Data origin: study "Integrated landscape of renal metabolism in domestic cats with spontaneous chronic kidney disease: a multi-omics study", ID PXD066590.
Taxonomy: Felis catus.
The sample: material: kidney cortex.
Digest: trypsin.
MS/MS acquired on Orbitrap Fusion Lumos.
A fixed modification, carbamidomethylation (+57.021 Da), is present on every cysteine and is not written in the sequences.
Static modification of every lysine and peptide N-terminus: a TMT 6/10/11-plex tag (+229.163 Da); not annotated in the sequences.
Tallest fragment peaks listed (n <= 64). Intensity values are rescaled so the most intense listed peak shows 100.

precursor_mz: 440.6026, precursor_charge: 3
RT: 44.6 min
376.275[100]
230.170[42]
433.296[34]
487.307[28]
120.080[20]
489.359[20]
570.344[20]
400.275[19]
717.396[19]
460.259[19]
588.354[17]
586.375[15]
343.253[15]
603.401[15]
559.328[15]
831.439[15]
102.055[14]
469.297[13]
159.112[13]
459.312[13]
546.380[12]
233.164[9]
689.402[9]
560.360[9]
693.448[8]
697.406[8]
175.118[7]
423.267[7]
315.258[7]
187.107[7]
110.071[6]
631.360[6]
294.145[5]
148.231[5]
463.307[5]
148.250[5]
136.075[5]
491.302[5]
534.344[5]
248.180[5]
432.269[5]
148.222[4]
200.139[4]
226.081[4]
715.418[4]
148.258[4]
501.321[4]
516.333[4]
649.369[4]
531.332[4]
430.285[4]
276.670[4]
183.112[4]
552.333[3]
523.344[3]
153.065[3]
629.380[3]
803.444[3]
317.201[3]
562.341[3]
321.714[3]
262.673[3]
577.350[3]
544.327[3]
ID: IGSTENLK (firm)
Theoretical neutral mass: 1318.7862 Da
Matched intensity: 58%
Bonds covered: 7 of 7
Protein: Microtubule-associated protein (MAPT, A0ABI7XG37)
Organism: Felis catus
Residues the ladder does not order: none
Assigned peaks: 376.275 y1, 489.359 y2, 603.401 y3, 343.253 b1, 400.275 b2, 487.307 b3, 588.354 b4, 717.396 b5, 831.439 b6, 586.375 y3-NH3, 715.418 y4-NH3, 469.297 b3-H2O, 570.344 b4-H2O, 315.258 a1, 459.312 a3, 560.360 a4, 689.402 a5, 803.444 a6, 102.055 imm E, 230.170 whole tag